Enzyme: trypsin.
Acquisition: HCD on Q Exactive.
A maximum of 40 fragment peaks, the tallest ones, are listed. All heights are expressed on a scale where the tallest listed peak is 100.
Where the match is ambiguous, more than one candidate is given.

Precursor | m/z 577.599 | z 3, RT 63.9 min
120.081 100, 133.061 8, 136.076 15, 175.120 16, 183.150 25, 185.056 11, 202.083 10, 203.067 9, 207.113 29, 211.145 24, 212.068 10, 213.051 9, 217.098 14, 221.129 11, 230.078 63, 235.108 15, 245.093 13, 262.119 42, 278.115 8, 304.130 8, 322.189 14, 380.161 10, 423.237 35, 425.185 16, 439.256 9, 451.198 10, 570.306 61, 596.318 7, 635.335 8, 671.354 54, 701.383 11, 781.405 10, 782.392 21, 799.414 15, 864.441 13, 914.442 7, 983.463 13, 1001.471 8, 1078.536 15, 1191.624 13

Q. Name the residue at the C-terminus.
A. It is arginine (R).

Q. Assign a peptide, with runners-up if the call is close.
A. FNYASFSDQTFTFR, near certain

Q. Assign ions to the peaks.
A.
mz,ion
120.081,immonium F
136.076,immonium Y
175.120,y1
185.056,int. SD-H2O
203.067,int. SD
207.113,int. YA-CO
235.108,int. YA
245.093,b2-NH3
262.119,b2
278.115,int. NY
322.189,y2
423.237,y3
425.185,b3
570.306,y4
671.354,y5
781.405,y6-H2O
782.392,y6-NH3
799.414,y6
914.442,y7
983.463,y8-H2O
1001.471,y8